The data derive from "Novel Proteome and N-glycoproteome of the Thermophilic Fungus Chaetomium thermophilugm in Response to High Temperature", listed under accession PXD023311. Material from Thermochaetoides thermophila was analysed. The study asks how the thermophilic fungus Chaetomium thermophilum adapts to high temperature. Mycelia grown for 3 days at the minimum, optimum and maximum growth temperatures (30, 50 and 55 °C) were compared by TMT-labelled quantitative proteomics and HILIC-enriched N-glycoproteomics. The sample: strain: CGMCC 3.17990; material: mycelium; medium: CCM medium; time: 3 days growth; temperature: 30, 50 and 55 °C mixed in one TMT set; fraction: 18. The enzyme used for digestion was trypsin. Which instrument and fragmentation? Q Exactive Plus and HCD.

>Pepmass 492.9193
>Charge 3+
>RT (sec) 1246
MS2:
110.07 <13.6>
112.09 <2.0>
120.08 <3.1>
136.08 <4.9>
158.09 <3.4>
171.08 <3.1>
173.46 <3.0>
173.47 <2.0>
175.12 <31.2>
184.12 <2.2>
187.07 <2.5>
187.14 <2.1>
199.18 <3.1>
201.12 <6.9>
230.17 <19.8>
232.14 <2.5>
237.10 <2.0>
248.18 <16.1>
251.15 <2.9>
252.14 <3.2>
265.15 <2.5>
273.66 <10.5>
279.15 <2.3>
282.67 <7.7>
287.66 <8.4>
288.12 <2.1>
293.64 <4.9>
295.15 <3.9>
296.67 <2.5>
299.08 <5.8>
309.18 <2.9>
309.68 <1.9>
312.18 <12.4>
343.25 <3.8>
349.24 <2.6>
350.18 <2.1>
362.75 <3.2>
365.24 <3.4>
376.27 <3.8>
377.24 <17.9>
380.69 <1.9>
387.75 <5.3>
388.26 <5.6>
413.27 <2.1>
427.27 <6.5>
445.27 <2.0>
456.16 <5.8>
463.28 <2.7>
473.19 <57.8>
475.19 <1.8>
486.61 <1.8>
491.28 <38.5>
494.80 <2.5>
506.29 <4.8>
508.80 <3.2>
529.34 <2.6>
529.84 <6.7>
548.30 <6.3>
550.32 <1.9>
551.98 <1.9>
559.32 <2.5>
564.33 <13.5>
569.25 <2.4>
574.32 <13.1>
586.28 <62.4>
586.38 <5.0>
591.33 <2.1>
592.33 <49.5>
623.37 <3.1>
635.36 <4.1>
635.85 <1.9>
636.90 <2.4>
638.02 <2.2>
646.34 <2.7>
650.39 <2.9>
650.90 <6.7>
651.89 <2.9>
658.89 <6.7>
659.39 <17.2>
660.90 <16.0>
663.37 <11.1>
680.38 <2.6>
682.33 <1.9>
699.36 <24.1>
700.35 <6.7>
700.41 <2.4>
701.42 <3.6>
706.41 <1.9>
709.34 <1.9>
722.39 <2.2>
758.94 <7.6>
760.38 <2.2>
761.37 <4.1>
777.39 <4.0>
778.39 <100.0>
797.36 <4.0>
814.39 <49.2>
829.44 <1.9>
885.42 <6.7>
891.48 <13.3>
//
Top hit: unidentified